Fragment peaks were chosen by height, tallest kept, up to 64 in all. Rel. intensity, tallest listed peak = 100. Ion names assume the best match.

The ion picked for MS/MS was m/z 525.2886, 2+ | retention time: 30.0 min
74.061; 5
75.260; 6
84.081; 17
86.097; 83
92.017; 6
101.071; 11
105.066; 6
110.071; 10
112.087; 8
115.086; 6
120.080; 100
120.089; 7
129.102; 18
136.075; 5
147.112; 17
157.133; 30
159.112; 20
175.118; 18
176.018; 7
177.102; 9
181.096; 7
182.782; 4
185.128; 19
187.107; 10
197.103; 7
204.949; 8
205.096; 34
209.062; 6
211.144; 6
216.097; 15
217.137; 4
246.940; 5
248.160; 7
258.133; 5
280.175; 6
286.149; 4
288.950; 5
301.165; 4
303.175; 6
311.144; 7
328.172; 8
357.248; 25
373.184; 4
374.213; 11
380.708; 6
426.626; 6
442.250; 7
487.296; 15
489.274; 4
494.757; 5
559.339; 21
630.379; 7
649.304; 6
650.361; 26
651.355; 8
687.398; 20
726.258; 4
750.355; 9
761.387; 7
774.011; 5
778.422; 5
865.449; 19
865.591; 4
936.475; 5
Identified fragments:
ion	m/z
L/I immonium	86.097
Q immonium	101.071
R-NH3 immonium	112.087
Y immonium	136.075
a2	157.133
y1	175.118
b2	185.128
y2-NH3	286.149
y2	303.175
y3	374.213
y4	487.296
y5	650.361
y6-NH3	761.387
y6	778.422
y7	865.449
y8	936.475
Best candidate: LASQYLAQR 0.99
Mods: none; Calculated monoisotopic mass: 1048.5665 Da; Matched intensity: 34%; Backbone bonds with an ion: 8 of 8; Protein match: UPF0102 protein NITMOv2_3562 (NITMOv2_3562, A0A0K2GGJ5); Taxon: Nitrospira moscoviensis; Neutral mass: 1048.563 Da

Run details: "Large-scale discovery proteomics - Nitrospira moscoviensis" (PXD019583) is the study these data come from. The sample was prepared from Nitrospira moscoviensis. Recorded for this sample: run type: fraction series; strain: M-1; genome: NZ_CP011801.1; material: cells; medium: NOB mineral salts medium with nitrite; setting: membrane bioreactor, steady state; extract: soluble protein fraction, high pH reversed-phase fractionated; fraction: high pH fraction 4. The proteins underwent trypsin digestion. Spectrometer: Q Exactive.